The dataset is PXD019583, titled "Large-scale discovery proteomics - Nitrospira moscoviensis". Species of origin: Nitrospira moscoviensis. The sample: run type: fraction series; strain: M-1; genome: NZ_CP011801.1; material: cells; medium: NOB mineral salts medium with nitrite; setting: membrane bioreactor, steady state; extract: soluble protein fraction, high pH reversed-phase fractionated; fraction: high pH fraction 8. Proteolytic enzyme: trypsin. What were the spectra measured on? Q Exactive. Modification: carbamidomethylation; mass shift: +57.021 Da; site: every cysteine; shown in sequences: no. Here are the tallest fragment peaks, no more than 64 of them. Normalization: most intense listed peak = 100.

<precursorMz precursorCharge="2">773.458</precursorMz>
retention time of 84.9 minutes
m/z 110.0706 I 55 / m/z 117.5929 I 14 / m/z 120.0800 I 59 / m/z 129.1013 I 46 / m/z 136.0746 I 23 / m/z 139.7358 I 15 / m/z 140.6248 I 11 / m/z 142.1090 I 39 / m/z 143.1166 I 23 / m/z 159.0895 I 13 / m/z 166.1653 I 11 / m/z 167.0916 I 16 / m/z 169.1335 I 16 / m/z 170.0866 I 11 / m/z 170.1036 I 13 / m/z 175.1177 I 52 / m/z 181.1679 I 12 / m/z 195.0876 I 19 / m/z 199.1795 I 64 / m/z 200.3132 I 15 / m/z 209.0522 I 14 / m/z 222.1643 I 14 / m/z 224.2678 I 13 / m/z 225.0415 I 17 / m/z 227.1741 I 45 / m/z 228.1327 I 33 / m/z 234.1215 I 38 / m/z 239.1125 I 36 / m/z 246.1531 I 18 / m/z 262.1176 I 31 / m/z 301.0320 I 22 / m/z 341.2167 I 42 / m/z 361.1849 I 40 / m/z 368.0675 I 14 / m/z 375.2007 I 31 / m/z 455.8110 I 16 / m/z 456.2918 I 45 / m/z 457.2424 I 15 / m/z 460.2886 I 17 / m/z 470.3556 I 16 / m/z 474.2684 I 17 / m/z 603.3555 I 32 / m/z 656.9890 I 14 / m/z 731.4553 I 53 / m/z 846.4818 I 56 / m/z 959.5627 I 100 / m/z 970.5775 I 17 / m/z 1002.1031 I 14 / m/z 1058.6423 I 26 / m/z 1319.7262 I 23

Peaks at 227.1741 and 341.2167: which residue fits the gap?
For a gap of 114.0426, the match is asparagine (N), with residue mass 114.0429.

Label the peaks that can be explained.
175.12 y1 +R | 246.15 y2 +A | 456.29 y4 +PL | 603.36 y5 +F | 731.46 y6 +K | 846.48 y7 +D | 959.56 y8 +L | 1058.64 y9 +V | 1319.73 y11 +NF | 227.17 b2 +IL | 341.22 b3 +N | 199.18 a2 | 228.13 internal-LN | 234.12 internal-NF-CO | 262.12 internal-NF | 361.18 internal-NFV | 375.20 internal-LNF | 474.27 internal-LNFV | 120.08 immonium F

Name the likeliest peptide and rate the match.
ILNFVLDKFPLAR
Confidence: 0.99
Lower-ranked matches: none found

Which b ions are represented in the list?
b2 and b3.

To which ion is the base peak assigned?
The ion y8 accounts for m/z 959.5627: the last 8 residues (LDKFPLAR), charge 1+.

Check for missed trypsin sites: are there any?
1: after K8.

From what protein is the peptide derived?
Carrier domain-containing protein (NITMOv2_3387, A0A0K2GFZ8), residues 8 to 20.